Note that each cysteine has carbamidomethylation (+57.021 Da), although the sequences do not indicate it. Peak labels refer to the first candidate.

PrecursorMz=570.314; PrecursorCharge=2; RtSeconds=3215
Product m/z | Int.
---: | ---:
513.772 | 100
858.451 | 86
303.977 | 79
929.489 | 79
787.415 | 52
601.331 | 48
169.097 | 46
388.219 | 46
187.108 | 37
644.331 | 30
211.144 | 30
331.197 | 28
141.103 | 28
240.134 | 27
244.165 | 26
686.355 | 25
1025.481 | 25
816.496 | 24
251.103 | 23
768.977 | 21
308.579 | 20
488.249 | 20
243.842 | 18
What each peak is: [(388.219, "y4"), (601.331, "y6 +VN"), (787.415, "y7 +W"), (858.451, "y8 +A"), (929.489, "y9 +A"), (513.772, "y10^2 +P"), (211.144, "b2 +IP"), (187.108, "y2-NH3"), (141.103, "internal PA-CO"), (169.097, "internal PA"), (240.134, "internal PAA")]
ID: IPAAWVNPSGK (near certain)
Molecular formula: C53H82N14O14 | Theoretical neutral mass: 1138.6135 Da | Explained intensity: 63% | Bonds covered: 6 of 10 | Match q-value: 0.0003 | Organism: Danio rerio

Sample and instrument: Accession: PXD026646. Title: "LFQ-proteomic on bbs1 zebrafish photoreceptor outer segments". Sample origin: Danio rerio. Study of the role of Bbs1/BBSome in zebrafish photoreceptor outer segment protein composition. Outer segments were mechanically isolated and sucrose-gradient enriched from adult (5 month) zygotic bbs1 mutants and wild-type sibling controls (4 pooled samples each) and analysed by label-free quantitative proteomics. Conditions of this sample: material: photoreceptor outer segments (retina); genotype: bbs1 knockout; time: adult, 5 months; extract: sucrose gradient enriched outer segments. The digestion used trypsin. Measured on Q Exactive HF (HCD).